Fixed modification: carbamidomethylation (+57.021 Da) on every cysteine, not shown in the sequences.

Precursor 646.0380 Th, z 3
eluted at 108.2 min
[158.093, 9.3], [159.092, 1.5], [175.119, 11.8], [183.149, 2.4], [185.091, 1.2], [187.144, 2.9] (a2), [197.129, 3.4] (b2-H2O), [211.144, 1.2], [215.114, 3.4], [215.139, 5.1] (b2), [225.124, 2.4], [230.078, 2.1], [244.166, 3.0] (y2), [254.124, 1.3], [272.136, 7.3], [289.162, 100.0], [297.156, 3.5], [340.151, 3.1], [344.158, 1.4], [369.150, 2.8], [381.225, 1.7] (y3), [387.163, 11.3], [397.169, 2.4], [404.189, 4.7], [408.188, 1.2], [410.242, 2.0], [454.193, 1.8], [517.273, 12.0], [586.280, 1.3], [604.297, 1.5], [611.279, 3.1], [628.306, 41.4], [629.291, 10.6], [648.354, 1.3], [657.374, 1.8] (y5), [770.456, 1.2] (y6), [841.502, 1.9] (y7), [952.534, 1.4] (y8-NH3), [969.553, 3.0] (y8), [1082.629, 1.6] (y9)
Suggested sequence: LTTEPAQLIQALYLHPK (0.90)
Elemental formula: C90H146N22O25; Theoretical neutral mass: 1935.0829 Da; Precursor mass error: +4.8 ppm; Backbone bonds with an ion: 8 of 16; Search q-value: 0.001; Organism: Bombyx mori; Stretches of unproven order: L1-T2, T3-L8, Y13-L14, P16-K17

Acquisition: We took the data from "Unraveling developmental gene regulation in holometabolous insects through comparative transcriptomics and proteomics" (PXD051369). Taxon: Bombyx mori. Experimental condition: material: whole animal; time: egg, freshly laid (white); stage: egg. The digest was prepared with trypsin. Precursors were fragmented using HCD; instrument: Orbitrap Exploris 480.